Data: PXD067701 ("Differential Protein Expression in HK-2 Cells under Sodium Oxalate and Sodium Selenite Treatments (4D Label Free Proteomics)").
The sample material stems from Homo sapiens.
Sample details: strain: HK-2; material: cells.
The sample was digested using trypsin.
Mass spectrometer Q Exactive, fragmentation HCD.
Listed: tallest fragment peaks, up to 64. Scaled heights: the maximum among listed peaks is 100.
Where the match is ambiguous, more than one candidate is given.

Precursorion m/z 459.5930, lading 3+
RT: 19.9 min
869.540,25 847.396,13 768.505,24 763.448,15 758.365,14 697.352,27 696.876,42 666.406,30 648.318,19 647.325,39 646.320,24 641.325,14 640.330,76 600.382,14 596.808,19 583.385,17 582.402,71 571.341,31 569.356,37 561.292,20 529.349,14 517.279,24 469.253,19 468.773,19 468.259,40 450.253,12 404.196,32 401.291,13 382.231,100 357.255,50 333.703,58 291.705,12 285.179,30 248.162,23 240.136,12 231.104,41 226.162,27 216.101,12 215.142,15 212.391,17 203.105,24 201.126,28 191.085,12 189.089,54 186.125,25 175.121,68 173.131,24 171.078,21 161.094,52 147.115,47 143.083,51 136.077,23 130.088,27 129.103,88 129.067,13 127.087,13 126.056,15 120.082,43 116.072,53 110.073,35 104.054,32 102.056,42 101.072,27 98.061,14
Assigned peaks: 147.12 (y1) | 357.26 (y3) | 582.40 (y5) | 291.71 (y5^2) | 768.51 (y7) | 189.09 (b2) | 129.10 (y1-H2O) | 130.09 (y1-NH3) | 171.08 (b2-H2O) | 161.09 (a2) | 104.05 (M immonium)
Likeliest peptide: STTSMTSVPKPLK (prob. 0.99)
Chemical formula: C59H105N15O20S
Mass error: +13.8 ppm
Bond coverage: 5 of 12
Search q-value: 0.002
Organism: Homo sapiens
Precursor neutral mass: 1375.757 Da
Order taken from the database: S1-T2, T3-T6, S7-V8, P9-K10, P11-L12